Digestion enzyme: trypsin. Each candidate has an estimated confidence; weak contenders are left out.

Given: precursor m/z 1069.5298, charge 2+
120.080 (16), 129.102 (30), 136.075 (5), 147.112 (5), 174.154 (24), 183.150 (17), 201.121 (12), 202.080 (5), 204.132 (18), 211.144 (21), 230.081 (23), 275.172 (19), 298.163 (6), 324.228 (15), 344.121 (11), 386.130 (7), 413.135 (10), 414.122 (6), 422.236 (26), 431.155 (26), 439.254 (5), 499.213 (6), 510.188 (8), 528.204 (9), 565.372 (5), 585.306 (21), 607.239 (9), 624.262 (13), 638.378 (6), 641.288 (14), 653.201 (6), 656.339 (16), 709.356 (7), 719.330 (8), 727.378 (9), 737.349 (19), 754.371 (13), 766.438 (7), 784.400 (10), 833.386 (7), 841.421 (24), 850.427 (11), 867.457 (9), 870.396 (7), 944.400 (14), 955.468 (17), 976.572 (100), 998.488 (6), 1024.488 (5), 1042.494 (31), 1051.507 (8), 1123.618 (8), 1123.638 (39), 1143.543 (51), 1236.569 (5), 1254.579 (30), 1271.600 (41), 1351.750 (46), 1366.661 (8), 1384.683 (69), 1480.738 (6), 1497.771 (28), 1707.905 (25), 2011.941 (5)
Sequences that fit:
1. DNNSPIILQTSNGGAAYFAGK (prob. 0.99)
Calculated monoisotopic mass: 2137.0440 Da | Error: +0.5 ppm | Intensity explained: 64% | Bonds covered: 18 of 20 | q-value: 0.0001 | Measured neutral mass: 2137.045 Da | Order not shown by the fragments: D1-N3
Interpreted peaks:
| m/z | ion |
|---|---|
| 1384.683 | y14 |
| 1143.543 | y12 |
| 1271.600 | y13 |
| 1042.494 | y11 |
| 1254.579 | y13-NH3 |
| 129.102 | y1-H2O |
| 1497.771 | y15 |
| 422.236 | y4 |
| 431.155 | b4 |
| 1707.905 | y17 |
| 841.421 | y9 |
| 585.306 | y5 |
| 211.144 | int. PI |
| 275.172 | y3 |
| 737.349 | b7-NH3 |
| 204.132 | y2 |
| 955.468 | y10 |
| 183.150 | int. PI-CO |
| 656.339 | y6 |
| 120.080 | F immonium |
| 324.228 | int. PII |
| 641.288 | b6 |
| 754.371 | b7 |
| 624.262 | b6-NH3 |
| 344.121 | b3 |
| 850.427 | b8-NH3 |
| 784.400 | y8 |
| 528.204 | b5 |
| 867.457 | b8 |
| 727.378 | y7 |
| 414.122 | b4-NH3 |
| 1480.738 | y15-NH3 |
| 565.372 | int. PIILQ |
| 202.080 | a2 |
| 136.075 | Y immonium |
| 1024.488 | y11-H2O |
| 147.112 | y1 |